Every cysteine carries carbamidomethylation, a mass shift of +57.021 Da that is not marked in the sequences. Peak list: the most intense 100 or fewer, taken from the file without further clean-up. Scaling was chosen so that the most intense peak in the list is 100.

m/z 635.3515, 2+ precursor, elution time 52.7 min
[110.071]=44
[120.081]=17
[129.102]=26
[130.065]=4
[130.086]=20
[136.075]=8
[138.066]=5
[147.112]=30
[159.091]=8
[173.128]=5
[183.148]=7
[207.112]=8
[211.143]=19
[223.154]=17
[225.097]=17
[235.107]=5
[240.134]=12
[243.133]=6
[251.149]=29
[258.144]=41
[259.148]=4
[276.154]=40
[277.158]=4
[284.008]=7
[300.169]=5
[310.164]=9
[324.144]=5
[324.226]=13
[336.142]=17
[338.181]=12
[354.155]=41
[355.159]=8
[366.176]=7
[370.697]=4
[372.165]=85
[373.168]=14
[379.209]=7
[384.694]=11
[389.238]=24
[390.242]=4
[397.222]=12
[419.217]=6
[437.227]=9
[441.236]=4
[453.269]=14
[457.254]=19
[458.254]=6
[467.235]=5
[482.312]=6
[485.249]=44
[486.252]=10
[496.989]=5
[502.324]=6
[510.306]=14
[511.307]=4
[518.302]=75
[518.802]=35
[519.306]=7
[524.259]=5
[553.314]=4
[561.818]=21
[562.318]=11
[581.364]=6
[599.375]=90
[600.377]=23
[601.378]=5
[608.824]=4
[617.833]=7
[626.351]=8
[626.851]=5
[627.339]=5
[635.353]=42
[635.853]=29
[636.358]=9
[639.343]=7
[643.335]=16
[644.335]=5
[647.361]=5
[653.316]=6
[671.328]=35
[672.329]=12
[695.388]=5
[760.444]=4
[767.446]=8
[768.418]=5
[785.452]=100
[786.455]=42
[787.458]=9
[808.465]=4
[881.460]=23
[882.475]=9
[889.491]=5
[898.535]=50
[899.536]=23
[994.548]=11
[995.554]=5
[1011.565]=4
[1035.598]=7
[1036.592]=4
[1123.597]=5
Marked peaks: 110.07 (imm. H), 120.08 (imm. F), 129.10 (y1-H2O), 130.09 (y1-NH3), 147.11 (y1), 159.09 (imm. W), 183.15 (internal PL-CO), 207.11 (a2), 211.14 (internal PL), 223.15 (internal HL-CO), 225.10 (internal SH), 235.11 (b2), 243.13 (internal IE), 251.15 (internal HL), 258.14 (y2-H2O), 259.15 (y2-H2O isotope), 276.15 (y2), 277.16 (y2 isotope), 300.17 (internal LW), 324.23 (internal PLI), 338.18 (internal SHL), 354.16 (b3-H2O), 355.16 (b3-H2O isotope), 372.17 (b3), 373.17 (b3 isotope), 384.69 (b6++), 389.24 (y3), 390.24 (y3 isotope), 397.22 (internal LWP), 437.23 (internal HLW), 441.24 (b7++), 453.27 (internal PLIE), 457.25 (a4), 458.25 (a4 isotope), 467.24 (b4-H2O), 485.25 (b4), 486.25 (b4 isotope), 502.32 (y4), 510.31 (internal LWPL), 511.31 (internal LWPL isotope), 518.30 (y8++), 518.80 (y8++ isotope), 519.31 (y8++ 2nd isotope), 524.26 (internal SHLW), 561.82 (y9++), 562.32 (y9++ isotope), 581.36 (y5-H2O), 599.38 (y5), 600.38 (y5 isotope), 601.38 (y5 2nd isotope), 626.35 (precursor-H2O++), 626.85 (precursor-H2O++ isotope), 635.35 (precursor++), 635.85 (precursor++ isotope), 636.36 (precursor++ 2nd isotope), 643.34 (a5), 644.34 (a5 isotope), 653.32 (b5-H2O), 671.33 (b5), 672.33 (b5 isotope), 767.45 (y6-H2O), 785.45 (y6), 786.46 (y6 isotope), 787.46 (y6 2nd isotope), 881.46 (b7), 898.54 (y7), 899.54 (y7 isotope), 994.55 (b8), 995.55 (b8 isotope), 1035.60 (y8), 1123.60 (b9)
Peptide call: FSHLWPLIEK
Posterior probability: 0.99
Mods: none; Elemental formula: C63H92N14O14; Intensity explained: 89%; Bond coverage: 9 of 9; Species: Homo sapiens; Measured neutral mass: 1268.688 Da

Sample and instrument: The sample comes from Homo sapiens. Fragmentation = HCD.